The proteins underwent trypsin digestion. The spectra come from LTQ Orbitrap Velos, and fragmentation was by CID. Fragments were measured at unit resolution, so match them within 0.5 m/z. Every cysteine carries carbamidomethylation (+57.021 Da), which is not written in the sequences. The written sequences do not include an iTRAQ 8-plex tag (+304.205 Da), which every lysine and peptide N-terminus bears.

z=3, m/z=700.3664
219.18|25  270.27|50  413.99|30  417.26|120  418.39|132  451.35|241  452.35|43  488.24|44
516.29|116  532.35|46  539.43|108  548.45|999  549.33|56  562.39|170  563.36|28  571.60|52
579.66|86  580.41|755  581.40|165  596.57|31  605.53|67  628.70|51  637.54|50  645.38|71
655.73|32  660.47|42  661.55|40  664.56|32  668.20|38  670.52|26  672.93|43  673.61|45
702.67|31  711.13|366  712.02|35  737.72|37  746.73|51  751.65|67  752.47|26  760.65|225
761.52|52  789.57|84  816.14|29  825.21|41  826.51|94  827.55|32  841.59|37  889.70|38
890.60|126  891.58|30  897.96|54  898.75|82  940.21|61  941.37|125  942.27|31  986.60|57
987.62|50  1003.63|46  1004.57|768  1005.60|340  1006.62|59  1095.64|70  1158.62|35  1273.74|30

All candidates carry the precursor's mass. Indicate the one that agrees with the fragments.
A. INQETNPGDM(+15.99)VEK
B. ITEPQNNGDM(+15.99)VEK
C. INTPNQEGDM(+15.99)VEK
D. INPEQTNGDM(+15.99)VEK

Result: A, INQETNPGDM(+15.99)VEK.

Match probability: 99%
Peak identities: 548.45: y7^2+, 1004.57: b6, 580.41: y2, 711.13: b10^2+, 1005.60: b6 isotope, 451.35: y1, 760.65: b11^2+, 562.39: y2-H2O, 581.40: y2 isotope, 418.39: b1, 890.60: b5, 941.37: y5, 539.43: y7-H2O^2+, 826.51: y4, 579.66: b8^2+, 789.57: b4, 1095.64: y7, 605.53: y8^2+, 986.60: b6-H2O, 637.54: b9^2+, 532.35: b2, 452.35: y1 isotope, 660.47: b3, 841.59: y12^2+, 1158.62: b8, 827.55: y4 isotope, 942.27: y5 isotope, 891.58: b5 isotope, 1273.74: b9